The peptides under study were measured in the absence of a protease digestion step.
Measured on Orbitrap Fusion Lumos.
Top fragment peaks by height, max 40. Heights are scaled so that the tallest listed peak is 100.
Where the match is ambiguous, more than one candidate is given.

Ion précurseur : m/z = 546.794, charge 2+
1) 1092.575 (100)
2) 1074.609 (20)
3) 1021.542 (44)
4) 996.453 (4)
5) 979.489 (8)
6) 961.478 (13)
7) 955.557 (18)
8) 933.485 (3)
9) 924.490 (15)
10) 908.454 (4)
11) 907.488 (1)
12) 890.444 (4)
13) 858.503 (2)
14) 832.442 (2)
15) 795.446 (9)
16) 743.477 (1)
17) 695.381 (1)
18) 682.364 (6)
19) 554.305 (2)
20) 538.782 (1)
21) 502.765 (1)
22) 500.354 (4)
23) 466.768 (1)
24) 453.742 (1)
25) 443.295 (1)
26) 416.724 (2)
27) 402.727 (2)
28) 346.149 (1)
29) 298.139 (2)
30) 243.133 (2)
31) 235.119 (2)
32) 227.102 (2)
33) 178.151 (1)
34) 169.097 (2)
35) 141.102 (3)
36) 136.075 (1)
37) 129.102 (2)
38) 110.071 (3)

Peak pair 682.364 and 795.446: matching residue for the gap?
A gap of 113.082 fits leucine or isoleucine (L/I), residue mass 113.084.

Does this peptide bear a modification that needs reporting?
No, none.

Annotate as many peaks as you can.
554.305 → y4
682.364 → y5
795.446 → y6
924.490 → y7
1021.542 → y8
169.097 → b2
298.139 → b3
695.381 → b6
832.442 → b7
416.724 → b7 2+
961.478 → b8
243.133 → y2-H2O
453.742 → y7-H2O 2+
502.765 → y8-NH3 2+
141.102 → a2
933.485 → a8
1092.575 → precursor
110.071 → imm. H

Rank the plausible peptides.
APELQRHEL 99%
Probable co-eluting peptide: HPDKDVRLL, charge 2, m/z 546.81; its peaks: b2 235.119, y4 500.354, y6 743.477, y7 858.503, y8 955.557